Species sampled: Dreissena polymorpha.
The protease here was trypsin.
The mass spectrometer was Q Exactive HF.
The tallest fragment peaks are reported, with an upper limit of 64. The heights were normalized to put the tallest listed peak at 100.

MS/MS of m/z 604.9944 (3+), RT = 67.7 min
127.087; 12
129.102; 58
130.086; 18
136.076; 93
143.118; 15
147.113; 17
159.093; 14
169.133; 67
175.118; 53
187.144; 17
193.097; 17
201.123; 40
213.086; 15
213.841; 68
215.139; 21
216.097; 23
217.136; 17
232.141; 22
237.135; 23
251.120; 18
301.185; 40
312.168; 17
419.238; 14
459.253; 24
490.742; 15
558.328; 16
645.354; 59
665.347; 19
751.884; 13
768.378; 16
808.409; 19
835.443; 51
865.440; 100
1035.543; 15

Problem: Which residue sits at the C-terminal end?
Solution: Lysine, K.

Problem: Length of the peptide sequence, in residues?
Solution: 18 residues in total.

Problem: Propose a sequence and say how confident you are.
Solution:
1. VHSLPMLGLGYSVGTGPK - 99%

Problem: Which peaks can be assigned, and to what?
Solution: y1-H2O (129.102), y1-NH3 (130.086), immonium Y (136.076), y1 (147.113), SL internal (201.123), GTG internal (216.097), b2 (237.135), y3 (301.185), b4-H2O (419.238), y5 (459.253), y6 (558.328), y7 (645.354), b6 (665.347), y8 (808.409), b8 (835.443), y9 (865.440), y11 (1035.543)

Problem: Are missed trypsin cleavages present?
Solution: It has none.

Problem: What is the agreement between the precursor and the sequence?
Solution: Calculated m/z: 604.9941; error: +0.5 ppm.